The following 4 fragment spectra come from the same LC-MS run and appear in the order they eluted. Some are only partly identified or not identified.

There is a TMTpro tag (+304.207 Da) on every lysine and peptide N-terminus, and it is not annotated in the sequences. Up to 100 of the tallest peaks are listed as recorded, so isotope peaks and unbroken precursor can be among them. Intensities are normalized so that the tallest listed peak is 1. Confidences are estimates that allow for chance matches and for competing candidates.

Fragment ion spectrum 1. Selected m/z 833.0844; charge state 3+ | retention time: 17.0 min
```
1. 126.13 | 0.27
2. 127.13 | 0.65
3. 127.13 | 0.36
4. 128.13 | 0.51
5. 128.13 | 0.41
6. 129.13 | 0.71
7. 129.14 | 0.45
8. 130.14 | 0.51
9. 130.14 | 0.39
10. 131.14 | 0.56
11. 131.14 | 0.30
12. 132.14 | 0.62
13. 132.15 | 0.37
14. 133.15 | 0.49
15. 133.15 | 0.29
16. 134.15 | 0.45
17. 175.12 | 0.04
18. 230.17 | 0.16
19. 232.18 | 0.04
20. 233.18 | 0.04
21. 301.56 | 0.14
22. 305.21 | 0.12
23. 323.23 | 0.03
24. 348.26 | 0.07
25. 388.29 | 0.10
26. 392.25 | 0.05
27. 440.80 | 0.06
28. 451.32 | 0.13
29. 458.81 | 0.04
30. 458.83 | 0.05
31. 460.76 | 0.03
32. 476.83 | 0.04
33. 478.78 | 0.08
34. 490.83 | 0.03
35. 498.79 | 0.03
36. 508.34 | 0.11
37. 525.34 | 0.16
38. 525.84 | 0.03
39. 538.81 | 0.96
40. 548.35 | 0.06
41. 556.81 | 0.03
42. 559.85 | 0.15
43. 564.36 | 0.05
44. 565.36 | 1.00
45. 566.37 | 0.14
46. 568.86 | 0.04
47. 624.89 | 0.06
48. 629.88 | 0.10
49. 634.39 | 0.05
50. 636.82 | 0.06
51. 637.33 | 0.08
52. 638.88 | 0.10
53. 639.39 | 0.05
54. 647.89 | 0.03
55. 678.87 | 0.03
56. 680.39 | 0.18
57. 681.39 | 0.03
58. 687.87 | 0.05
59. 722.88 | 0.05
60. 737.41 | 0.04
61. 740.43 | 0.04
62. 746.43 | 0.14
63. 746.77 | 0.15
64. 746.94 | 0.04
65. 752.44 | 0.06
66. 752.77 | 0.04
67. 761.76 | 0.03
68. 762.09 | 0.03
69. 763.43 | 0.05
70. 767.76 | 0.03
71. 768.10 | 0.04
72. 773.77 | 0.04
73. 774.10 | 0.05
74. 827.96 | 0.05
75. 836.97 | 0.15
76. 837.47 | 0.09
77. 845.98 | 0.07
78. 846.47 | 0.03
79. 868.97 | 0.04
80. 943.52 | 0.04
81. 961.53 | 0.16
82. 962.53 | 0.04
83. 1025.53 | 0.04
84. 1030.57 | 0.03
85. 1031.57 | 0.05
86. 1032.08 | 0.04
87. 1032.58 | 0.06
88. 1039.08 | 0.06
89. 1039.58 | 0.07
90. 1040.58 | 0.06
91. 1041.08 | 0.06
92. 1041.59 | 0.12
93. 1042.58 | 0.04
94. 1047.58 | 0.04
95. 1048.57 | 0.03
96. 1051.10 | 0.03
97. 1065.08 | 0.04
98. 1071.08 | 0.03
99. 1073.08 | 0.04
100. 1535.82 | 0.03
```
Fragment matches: [(451.32, "y1 +K"), (508.34, "y2 +G"), (565.36, "y3 +G"), (680.39, "y4 +N[Deamidated]"), (392.25, "b1 +S"), (548.35, "b2 +R"), (490.83, "b3²⁺ +K"), (763.43, "y5-CH4SO"), (525.34, "b4-H2O²⁺"), (568.86, "b5-H2O²⁺"), (647.89, "b7-H3PO4²⁺"), (687.87, "b7-H2O²⁺"), (305.21, "tag ion"), (126.13, "reporter"), (127.13, "reporter"), (127.13, "reporter"), (128.13, "reporter"), (128.13, "reporter"), (129.13, "reporter"), (129.14, "reporter"), (130.14, "reporter"), (130.14, "reporter"), (131.14, "reporter"), (131.14, "reporter"), (132.14, "reporter"), (132.15, "reporter"), (133.15, "reporter"), (133.15, "reporter"), (134.15, "reporter"), (525.84, "b4-H2O²⁺+i"), (566.37, "y3+i"), (681.39, "y4+i")]
Top hit: SRKSSGT[Phospho]PT[Phospho]M[Oxidation]N[Deamidated]GGK - 0.50
Observed mass: 2496.231 Da

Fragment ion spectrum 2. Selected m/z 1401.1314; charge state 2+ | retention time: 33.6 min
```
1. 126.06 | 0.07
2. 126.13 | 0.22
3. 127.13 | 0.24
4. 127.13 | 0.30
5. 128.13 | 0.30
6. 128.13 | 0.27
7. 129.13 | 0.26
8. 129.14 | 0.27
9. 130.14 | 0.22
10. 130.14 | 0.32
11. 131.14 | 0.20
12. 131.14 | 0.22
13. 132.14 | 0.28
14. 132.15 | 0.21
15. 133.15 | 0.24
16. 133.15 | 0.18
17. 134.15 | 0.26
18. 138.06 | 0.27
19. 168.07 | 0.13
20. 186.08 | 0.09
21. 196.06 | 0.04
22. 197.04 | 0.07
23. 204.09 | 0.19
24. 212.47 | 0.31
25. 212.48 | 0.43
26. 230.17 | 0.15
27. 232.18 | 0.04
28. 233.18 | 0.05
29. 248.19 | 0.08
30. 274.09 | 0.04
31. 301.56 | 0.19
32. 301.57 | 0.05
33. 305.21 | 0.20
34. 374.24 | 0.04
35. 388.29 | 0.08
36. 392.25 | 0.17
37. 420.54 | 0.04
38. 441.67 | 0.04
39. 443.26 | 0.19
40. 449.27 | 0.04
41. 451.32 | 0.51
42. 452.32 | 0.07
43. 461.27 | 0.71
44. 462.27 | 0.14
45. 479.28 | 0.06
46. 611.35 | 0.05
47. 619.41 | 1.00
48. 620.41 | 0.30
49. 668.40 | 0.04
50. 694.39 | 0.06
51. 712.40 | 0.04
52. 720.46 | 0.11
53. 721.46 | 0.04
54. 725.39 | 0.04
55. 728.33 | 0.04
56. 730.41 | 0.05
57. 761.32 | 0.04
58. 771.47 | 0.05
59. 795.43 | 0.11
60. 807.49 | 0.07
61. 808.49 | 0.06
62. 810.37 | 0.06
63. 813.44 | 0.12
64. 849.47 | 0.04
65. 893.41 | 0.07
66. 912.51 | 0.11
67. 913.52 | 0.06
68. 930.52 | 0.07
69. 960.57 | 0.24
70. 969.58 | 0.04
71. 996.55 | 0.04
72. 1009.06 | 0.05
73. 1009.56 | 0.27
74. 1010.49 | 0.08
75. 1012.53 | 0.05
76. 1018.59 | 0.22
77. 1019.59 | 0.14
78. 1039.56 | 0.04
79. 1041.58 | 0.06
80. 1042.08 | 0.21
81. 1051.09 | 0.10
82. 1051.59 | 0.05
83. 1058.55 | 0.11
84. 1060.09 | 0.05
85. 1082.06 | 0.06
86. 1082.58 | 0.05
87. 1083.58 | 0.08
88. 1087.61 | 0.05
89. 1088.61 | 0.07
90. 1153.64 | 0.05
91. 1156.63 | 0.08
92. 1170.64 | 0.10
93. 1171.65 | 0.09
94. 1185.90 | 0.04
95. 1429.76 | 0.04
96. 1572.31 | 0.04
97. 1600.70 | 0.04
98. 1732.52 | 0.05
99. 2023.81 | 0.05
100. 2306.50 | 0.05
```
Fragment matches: -
Top hit: unassigned
Observed mass: 2800.248 Da

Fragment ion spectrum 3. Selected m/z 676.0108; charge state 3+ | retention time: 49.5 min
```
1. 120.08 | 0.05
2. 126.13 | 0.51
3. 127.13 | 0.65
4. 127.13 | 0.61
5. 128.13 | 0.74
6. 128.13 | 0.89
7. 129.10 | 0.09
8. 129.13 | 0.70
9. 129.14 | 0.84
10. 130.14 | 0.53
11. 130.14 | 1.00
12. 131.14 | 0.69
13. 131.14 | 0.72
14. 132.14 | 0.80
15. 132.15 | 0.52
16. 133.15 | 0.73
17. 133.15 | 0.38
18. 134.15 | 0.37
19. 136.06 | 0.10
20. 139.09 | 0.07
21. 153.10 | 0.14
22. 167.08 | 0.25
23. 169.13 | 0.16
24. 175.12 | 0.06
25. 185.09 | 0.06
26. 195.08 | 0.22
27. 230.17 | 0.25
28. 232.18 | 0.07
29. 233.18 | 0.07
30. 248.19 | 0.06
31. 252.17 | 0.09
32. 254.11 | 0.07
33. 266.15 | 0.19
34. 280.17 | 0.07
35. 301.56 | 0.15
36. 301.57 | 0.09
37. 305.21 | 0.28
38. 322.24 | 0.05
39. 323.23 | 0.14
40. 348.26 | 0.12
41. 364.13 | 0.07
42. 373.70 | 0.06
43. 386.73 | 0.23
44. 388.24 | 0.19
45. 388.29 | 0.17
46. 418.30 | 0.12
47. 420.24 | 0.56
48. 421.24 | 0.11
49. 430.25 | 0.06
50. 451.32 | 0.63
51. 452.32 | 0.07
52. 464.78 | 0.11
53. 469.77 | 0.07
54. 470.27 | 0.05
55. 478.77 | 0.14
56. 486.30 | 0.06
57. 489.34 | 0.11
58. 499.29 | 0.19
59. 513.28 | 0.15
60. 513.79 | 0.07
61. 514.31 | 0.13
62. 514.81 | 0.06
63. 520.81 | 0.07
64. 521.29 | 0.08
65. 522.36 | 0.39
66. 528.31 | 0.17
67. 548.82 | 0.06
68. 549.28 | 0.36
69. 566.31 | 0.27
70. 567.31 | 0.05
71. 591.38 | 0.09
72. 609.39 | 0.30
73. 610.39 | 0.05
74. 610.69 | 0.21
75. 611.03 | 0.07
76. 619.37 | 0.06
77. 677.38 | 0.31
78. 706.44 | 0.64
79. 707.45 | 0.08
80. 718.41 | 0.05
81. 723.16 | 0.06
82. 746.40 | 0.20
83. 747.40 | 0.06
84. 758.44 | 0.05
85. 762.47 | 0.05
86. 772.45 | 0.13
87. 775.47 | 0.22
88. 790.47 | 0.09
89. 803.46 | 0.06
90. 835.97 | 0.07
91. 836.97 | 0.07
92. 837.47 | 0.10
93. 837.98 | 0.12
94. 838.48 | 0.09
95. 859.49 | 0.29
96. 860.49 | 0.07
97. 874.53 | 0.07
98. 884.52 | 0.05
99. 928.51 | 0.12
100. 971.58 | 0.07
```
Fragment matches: -
Top hit: none found
Observed mass: 2025.011 Da

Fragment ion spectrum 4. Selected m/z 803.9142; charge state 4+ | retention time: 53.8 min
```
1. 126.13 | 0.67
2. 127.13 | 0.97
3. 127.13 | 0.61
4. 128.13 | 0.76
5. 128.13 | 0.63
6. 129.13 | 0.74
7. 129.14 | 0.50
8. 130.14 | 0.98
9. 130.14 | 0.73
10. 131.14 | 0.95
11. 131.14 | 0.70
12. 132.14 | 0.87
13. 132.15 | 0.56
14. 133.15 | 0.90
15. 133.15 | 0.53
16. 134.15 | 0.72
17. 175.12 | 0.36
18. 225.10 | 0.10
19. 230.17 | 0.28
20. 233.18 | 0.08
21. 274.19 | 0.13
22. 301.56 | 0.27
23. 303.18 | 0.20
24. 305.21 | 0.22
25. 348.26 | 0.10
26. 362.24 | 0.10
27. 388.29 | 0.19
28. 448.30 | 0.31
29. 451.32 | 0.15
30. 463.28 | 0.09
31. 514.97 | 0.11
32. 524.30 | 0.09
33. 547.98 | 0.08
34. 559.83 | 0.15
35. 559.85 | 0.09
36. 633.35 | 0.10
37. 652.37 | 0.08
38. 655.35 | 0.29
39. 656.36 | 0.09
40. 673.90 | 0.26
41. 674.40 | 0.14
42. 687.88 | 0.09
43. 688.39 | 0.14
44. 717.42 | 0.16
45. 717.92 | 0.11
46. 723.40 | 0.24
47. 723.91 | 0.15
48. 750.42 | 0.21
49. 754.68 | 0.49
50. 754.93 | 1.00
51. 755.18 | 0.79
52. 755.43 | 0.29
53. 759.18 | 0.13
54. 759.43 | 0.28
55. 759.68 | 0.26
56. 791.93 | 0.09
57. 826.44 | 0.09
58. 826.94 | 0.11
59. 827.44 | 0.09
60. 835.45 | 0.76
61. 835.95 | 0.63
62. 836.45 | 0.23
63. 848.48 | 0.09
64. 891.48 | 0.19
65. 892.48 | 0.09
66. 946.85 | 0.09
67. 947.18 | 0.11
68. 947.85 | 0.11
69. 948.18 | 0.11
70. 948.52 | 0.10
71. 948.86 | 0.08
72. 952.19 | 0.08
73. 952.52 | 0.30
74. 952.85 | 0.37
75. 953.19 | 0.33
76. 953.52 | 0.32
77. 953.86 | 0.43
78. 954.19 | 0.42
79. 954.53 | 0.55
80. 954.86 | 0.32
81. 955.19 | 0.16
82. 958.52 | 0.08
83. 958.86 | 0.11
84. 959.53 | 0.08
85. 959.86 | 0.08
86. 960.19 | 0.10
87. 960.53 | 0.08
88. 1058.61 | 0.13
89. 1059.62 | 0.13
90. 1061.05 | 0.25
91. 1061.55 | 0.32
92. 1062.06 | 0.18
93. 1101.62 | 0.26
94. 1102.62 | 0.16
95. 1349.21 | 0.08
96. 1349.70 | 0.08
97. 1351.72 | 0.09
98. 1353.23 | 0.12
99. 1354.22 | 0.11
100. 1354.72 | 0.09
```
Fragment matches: [(175.12, "y1 +R"), (303.18, "y2 +Q"), (362.24, "b1 +G"), (463.28, "b2 +T"), (448.30, "b3²⁺ +K"), (655.35, "y6-H3PO4"), (559.83, "y10-H3PO4²⁺"), (652.37, "y12-H3PO4²⁺"), (687.88, "y13-H3PO4²⁺"), (723.40, "y14-H3PO4²⁺"), (791.93, "y15-H3PO4²⁺"), (835.45, "y16-H3PO4²⁺"), (559.85, "b6-H3PO4²⁺"), (673.90, "b8-H3PO4²⁺"), (717.42, "b9-H3PO4²⁺"), (305.21, "tag ion"), (126.13, "reporter"), (127.13, "reporter"), (127.13, "reporter"), (128.13, "reporter"), (128.13, "reporter"), (129.13, "reporter"), (129.14, "reporter"), (130.14, "reporter"), (130.14, "reporter"), (131.14, "reporter"), (131.14, "reporter"), (132.14, "reporter"), (132.15, "reporter"), (133.15, "reporter"), (133.15, "reporter"), (134.15, "reporter"), (656.36, "y6-H3PO4+i"), (674.40, "b8-H3PO4²⁺+i"), (688.39, "y13-H3PO4²⁺+i"), (717.92, "b9-H3PO4²⁺+i"), (723.91, "y14-H3PO4²⁺+i"), (835.95, "y16-H3PO4²⁺+i"), (836.45, "y16-H3PO4²⁺+2i")]
Top hit: GTKPGS[Phospho]LDSHAAGQPLPRPSVS[Phospho]QR selected as M+1 - 0.90 or GTKPGS[Phospho]LDSHAAGQPLPRPS[Phospho]VSQR selected as M+1 - 0.10
The fragments leave the site open.
Mods: phosphorylation on S6 and phosphorylation on S22
Molecular formula: C119[13C]14H223N37[15N]4O46P2
Observed mass: 3211.628 Da (M+1 peak)
Stretches of unproven order: P4-S22

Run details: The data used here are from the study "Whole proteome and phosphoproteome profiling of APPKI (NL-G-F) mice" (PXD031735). Sample species: Mus musculus. Conditions of this sample: material: brain. Proteins were proteolysed with trypsin. How were the spectra acquired? On Q Exactive HF, using HCD.